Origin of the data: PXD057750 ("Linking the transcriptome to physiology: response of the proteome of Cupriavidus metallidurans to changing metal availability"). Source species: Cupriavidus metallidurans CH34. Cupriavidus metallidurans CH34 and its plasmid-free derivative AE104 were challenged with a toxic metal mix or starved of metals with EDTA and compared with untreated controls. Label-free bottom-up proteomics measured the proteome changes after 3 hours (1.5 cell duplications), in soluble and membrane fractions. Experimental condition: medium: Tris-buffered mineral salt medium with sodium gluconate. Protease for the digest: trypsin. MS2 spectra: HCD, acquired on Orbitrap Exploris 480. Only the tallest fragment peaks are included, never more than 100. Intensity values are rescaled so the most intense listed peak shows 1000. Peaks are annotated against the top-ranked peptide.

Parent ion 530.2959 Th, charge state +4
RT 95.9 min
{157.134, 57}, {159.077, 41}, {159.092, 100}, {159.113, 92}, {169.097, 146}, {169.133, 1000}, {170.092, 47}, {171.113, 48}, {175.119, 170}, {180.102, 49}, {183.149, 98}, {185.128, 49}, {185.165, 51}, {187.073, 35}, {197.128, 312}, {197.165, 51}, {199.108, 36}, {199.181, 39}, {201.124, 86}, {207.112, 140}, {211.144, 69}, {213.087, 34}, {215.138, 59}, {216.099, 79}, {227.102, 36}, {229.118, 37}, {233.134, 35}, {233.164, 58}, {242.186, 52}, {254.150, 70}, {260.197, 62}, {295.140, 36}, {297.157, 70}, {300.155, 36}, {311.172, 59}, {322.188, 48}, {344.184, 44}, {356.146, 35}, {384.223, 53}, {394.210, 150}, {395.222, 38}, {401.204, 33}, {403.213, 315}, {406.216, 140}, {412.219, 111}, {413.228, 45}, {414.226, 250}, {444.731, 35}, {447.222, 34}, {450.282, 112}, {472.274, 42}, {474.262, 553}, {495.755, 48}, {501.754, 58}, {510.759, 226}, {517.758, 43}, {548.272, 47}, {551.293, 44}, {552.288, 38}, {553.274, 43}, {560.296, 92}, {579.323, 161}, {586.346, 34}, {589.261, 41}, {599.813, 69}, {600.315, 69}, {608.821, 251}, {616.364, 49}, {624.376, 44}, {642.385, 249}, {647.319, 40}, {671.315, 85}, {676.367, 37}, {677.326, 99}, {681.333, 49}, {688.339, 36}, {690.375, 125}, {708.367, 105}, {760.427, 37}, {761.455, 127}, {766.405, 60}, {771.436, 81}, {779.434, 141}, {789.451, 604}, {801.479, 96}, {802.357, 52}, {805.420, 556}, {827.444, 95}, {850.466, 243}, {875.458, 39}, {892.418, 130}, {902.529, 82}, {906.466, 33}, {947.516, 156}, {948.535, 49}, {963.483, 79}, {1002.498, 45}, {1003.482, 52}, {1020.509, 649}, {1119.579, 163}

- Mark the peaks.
  y3: 450.28
y4: 579.32
y5: 708.37
y6: 805.42
y6^2+: 403.21
y7: 906.47
y8: 963.48
y9: 1020.51
y9^2+: 510.76
y10: 1119.58
y10^2+: 560.30
y11^2+: 608.82
y11^3+: 406.22
b2: 242.19
b4: 472.27
b6: 642.39
b7: 789.45
b8: 902.53
y6-H2O^2+: 394.21
y7-H2O^2+: 444.73
y9-H2O: 1002.50
y9-NH3: 1003.48
y9-H2O^2+: 501.75
y10-H2O^2+: 551.29
y11-H2O^2+: 599.81
b6-H2O: 624.38
b7-H2O: 771.44
a7: 761.46
internal GT: 159.08
internal PV-CO: 169.13
internal LG: 171.11
internal IP-CO: 183.15
internal PV: 197.13
internal TP: 199.11
internal IP: 211.14
internal LT: 215.14
internal GGT: 216.10
internal PE: 227.10
internal PVG: 254.15
internal ELG: 300.16
internal PVGG: 311.17
internal LTE: 344.18
internal PEE: 356.15
internal TELG: 401.20
internal PVGGT: 412.22
internal ELGF: 447.22
y11-H2O^2+ isotope: 600.32

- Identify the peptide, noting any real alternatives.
  KLTELGFIPVGGTPEEFRK (prob. 0.99)

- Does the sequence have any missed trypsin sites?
  2 missed, following K1 and R18.

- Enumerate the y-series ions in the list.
  y3, y4, y5, y6, y7, y8, y9, y10 and y11.

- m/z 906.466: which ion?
  The peak at m/z 906.466 is the ion y7, which here means the last 7 residues (TPEEFRK), charge 1+.

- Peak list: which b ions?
  b2, b4, b6, b7 and b8.